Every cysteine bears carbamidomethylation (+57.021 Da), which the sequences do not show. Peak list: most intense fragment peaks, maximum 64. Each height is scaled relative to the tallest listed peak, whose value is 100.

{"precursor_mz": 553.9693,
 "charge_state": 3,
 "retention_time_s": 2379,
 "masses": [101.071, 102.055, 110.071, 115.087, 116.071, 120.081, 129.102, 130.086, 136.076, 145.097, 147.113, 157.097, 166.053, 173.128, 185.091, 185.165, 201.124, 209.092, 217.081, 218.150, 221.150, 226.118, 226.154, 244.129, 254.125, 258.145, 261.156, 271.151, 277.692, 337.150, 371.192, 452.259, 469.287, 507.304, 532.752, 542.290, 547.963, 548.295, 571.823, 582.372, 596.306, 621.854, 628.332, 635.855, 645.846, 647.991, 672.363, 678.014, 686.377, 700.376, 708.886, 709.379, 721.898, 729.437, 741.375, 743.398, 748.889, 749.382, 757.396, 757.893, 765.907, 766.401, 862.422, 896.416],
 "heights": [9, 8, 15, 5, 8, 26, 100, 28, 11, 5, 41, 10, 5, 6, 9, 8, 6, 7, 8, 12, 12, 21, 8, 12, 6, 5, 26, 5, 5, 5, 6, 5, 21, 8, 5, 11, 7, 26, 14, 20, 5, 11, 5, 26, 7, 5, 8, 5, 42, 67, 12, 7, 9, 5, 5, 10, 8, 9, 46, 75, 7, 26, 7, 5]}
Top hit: GGRVVIFQREQENK
Estimated probability: 99%
Next best: none close
Formula: C71H118N24O22 | Precursor error: +0.5 ppm | Cleavages seen: 10 of 13 | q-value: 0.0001 | Source protein: Serine/threonine-protein phosphatase 2A 55 kDa regulatory subunit B delta isoform (PPP2R2D, Q66LE6) | Residues: 55-68 | Species: Homo sapiens | Measured neutral mass: 1658.886 Da | Stretches of unproven order: G1-R3, Q8-R9
Fragment ions:
m/z 147.11: y1
m/z 261.16: y2
m/z 596.31: y9(2+)
m/z 645.85: y10(2+)
m/z 271.15: b3
m/z 469.29: b5
m/z 582.37: b6
m/z 729.44: b7
m/z 507.30: b9(2+)
m/z 571.82: b10(2+)
m/z 635.86: b11(2+)
m/z 700.38: b12(2+)
m/z 757.40: b13(2+)
m/z 129.10: y1-H2O
m/z 130.09: y1-NH3
m/z 244.13: y2-NH3
m/z 686.38: y11-H2O(2+)
m/z 254.13: b3-NH3
m/z 452.26: b5-NH3
m/z 748.89: b13-NH3(2+)
m/z 547.96: precursor-H2O(3+)
m/z 548.30: precursor-NH3(3+)
m/z 101.07: immonium Q
m/z 102.06: immonium E
m/z 120.08: immonium F
m/z 757.89: b13(2+) 13C

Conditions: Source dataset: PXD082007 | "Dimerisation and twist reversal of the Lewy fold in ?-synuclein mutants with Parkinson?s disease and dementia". Organism: Homo sapiens. Digestion protease: trypsin. Fragmentation by HCD.